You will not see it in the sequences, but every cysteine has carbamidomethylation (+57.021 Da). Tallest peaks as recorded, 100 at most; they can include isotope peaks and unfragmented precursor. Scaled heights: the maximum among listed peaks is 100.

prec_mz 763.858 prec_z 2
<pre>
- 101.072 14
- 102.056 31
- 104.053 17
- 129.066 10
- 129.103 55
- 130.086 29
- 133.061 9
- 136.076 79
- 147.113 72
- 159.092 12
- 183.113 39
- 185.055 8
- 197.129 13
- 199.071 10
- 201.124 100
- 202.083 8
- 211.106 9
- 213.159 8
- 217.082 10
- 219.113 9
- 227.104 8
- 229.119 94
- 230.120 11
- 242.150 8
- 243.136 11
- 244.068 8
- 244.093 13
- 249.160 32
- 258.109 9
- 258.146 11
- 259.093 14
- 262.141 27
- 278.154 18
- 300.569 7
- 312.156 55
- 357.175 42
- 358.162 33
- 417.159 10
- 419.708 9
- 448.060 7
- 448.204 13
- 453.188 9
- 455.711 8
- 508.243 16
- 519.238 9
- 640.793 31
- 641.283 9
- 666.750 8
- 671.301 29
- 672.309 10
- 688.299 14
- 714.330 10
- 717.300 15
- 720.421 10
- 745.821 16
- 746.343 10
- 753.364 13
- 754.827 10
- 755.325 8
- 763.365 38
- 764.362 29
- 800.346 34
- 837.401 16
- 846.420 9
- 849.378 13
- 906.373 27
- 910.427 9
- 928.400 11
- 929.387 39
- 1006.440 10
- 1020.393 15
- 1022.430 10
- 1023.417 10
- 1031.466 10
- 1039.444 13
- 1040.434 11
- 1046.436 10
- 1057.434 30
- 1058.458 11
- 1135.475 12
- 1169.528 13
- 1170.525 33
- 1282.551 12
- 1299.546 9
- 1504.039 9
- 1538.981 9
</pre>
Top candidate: VEQLQQ[Deamidated]EYTEMK
Confidence: 0.90
Alternatives: VEQLQ[Deamidated]QEYTEMK (confidence 0.05)
Localization is not certain.
Mods: deamidation on Q6
Matched intensity: 52%
Cleavages seen: 10 of 11
Source protein: E3 ubiquitin/ISG15 ligase TRIM25 (TRIM25, Q14258)
Residues: 238-249
Organism: Homo sapiens
Measured neutral mass: 1525.701 Da
Ion assignments for the first candidate:
101.072 → immonium Q
102.056 → immonium E
104.053 → immonium M
129.103 → y1-H2O
130.086 → y1-NH3
136.076 → immonium Y
147.113 → y1
201.124 → a2
211.106 → b2-H2O
229.119 → b2
230.120 → b2 isotope
242.150 → int(QL)
258.109 → int(EQ)
259.093 → int(Q[Deamidated]E)
278.154 → y2
357.175 → b3
508.243 → y4
640.793 → y10-H2O(2+)
641.283 → y10-NH3(2+)
671.301 → y5
672.309 → y5 isotope
714.330 → y11(2+)
800.346 → y6
929.387 → y7
1039.444 → y8-H2O
1040.434 → y8-NH3
1057.434 → y8
1170.525 → y9

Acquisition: The sample originates from Homo sapiens. The sample: material: colorectal tissue, microdissected cells (FFPE); clinical group: adenoma. Proteins were proteolysed with trypsin. Fragmentation method: HCD.